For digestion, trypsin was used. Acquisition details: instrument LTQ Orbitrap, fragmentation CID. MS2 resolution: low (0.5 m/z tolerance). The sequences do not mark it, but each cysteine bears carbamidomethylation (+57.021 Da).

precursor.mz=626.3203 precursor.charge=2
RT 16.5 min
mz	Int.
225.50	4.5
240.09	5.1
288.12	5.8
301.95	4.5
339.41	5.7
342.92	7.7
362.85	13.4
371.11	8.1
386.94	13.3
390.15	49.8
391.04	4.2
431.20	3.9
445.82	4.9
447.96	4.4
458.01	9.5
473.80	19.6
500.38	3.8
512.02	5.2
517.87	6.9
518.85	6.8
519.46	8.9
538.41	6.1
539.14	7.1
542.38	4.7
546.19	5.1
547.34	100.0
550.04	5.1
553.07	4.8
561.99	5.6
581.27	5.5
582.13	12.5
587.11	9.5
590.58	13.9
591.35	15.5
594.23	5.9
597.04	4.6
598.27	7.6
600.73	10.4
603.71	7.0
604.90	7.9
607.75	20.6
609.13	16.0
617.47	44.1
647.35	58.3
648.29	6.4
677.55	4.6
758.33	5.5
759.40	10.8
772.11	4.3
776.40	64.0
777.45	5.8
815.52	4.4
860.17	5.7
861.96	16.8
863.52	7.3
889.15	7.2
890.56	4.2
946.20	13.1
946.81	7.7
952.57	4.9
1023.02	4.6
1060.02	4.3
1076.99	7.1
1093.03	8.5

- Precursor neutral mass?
  1250.626 Da, calculated as (m/z − 1.00728) × 2.

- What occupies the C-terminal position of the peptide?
  R, arginine.

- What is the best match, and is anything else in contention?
  ASFGIEKESQR (0.99)

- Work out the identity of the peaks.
  - 390.15: y3
- 519.46: y4
- 647.35: y5
- 776.40: y6
- 946.20: y8
- 473.80: y8(2+)
- 547.34: y9(2+)
- 362.85: b4
- 758.33: y6-H2O
- 759.40: y6-NH3
- 288.12: b3-H2O
- 458.01: b5-H2O
- 587.11: b6-H2O
- 617.47: prec-H2O(2+)
- 391.04: y3 M+1
- 648.29: y5 M+1
- 777.45: y6 M+1

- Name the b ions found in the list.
  b4.

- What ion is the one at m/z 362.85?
  For m/z 362.85, the assignment is b4: the first 4 residues (ASFG), charge 1+.

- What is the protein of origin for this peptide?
  Glutathione biosynthesis bifunctional protein GshAB (gshAB, A0A2T5IR92), residues 21 to 31.